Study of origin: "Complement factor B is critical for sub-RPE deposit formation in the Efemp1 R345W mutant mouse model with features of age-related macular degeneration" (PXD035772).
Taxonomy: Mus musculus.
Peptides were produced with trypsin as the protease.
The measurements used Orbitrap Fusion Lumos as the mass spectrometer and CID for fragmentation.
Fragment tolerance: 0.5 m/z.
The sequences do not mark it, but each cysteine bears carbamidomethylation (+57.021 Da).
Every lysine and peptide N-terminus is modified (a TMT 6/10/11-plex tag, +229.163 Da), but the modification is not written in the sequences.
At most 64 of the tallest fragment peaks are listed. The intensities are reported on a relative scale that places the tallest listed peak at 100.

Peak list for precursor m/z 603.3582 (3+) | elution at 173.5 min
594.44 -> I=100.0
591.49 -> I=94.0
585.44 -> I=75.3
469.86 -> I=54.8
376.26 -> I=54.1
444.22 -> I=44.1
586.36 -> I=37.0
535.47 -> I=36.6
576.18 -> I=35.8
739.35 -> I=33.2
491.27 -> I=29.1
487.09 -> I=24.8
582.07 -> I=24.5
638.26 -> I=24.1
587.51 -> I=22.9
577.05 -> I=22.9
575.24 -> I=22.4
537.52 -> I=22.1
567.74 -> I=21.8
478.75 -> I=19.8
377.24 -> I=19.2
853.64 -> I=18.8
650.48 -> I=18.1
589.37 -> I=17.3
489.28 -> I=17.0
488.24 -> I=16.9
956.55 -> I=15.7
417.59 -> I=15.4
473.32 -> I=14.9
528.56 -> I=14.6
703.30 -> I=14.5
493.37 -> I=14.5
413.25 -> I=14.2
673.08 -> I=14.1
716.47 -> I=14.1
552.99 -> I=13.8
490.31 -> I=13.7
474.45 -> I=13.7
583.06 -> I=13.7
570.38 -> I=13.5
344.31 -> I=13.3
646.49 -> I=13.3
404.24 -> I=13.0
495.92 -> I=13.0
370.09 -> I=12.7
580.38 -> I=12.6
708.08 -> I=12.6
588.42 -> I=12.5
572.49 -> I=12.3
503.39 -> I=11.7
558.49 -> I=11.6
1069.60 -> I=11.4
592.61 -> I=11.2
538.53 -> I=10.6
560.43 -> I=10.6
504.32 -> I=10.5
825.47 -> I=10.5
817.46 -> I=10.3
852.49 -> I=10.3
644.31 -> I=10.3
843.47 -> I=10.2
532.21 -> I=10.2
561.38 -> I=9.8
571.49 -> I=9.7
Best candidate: IVQATTLLTM(ox)DK
Conf.: 0.99
Other candidates: none close
Modifications: oxidation on M10
Chemical formula: C74[13C]8H144N16[15N]2O24S
Calculated mass: 1807.0531 Da
Share of listed intensity explained: 24%
Protein: Afadin (Afdn, Q9QZQ1)
Species: Mus musculus
Neutral mass: 1807.053 Da
Order taken from the database: I1-Q3, A4-T6
Fragment annotation: 376.26 y(1), 491.27 y(2), 638.26 y(3), 739.35 y(4), 852.49 y(5), 570.38 b(3), 843.47 b(6), 956.55 b(7), 478.75 b(7)^2, 1069.60 b(8), 535.47 b(8)^2, 469.86 b(7)-H2O^2, 377.24 y(1)+i